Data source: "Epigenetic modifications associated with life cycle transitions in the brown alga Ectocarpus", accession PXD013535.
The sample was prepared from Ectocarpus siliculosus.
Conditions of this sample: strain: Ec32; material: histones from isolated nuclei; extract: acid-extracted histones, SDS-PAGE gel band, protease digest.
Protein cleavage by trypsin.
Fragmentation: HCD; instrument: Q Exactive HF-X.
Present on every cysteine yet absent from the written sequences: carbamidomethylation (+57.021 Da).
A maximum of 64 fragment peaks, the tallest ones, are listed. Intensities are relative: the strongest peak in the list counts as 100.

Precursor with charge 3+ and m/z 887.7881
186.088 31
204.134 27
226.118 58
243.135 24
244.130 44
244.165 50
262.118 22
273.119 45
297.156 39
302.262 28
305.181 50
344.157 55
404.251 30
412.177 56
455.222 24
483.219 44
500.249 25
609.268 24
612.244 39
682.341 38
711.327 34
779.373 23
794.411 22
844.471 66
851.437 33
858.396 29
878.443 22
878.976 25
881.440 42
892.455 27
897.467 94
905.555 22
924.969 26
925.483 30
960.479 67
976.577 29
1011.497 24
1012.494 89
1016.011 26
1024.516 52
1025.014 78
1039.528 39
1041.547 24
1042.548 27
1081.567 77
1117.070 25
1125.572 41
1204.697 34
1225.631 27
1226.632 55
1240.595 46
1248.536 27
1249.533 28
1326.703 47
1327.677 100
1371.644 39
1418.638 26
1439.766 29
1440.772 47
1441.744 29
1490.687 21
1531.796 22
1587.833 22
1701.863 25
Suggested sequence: GVSANAIEAFNFLTTLN(deam)SKYDVTGK (prob. 99%)
Chemical formula: C119H185N29O40; Precursor error: +3.4 ppm; Matched intensity: 57%; Cleavages seen: 17 of 24; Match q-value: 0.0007
Assigned peaks: 186.088 int. AN; 204.134 y2; 226.118 b3-H2O; 243.135 int. IE; 244.130 b3; 262.118 int. FN; 273.119 int. SAN; 297.156 b4-H2O; 305.181 y3; 344.157 int. SANA; 404.251 y4; 412.177 b5-NH3; 483.219 b6-NH3; 500.249 b6; 682.341 y6; 794.411 y14++; 851.437 y15++; 897.467 y8; 924.969 y16++; 960.479 b10; 1012.494 y9; 1016.011 y18-H2O++; 1025.014 y18++; 1081.567 y19++; 1117.070 y20++; 1125.572 y10; 1226.632 y11; 1327.677 y12; 1440.772 y13; 1587.833 y14; 1701.863 y15